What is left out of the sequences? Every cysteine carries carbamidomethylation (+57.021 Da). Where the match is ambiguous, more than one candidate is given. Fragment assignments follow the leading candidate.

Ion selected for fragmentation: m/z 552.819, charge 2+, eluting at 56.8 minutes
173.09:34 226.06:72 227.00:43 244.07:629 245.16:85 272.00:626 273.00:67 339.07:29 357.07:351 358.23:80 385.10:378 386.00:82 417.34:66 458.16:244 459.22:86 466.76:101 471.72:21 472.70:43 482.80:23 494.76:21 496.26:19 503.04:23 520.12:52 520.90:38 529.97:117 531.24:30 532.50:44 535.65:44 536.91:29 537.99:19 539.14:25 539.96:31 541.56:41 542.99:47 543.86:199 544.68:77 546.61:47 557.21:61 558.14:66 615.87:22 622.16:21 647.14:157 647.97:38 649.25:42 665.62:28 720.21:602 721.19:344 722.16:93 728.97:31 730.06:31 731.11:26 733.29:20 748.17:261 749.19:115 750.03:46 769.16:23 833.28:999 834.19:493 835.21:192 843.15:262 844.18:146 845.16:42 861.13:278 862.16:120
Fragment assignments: 226.06 (y2-H2O); 244.07 (y2); 272.00 (b3); 339.07 (y3-H2O); 357.07 (y3); 358.23 (y3 iso1); 385.10 (b4); 386.00 (b4 iso1); 458.16 (y4); 459.22 (y4 iso1); 466.76 (y8++); 520.12 (a5); 539.14 (y5-H2O); 543.86 (p-H2O++); 557.21 (y5); 647.14 (b6); 647.97 (b6 iso1); 720.21 (y6); 721.19 (y6 iso1); 748.17 (b7); 749.19 (b7 iso1); 833.28 (y7); 834.19 (y7 iso1)
Candidates, best first: {"DGVLYVTIPK": "high"}
Mods: none
Calculated mass: 1103.6227 Da
Backbone bonds with an ion: 7 of 9
Order taken from the database: D1-G2, P9-K10

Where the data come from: Proteolysis was carried out with trypsin. The data were collected using CID fragmentation. Low-resolution MS/MS; allow 0.5 m/z on fragment masses.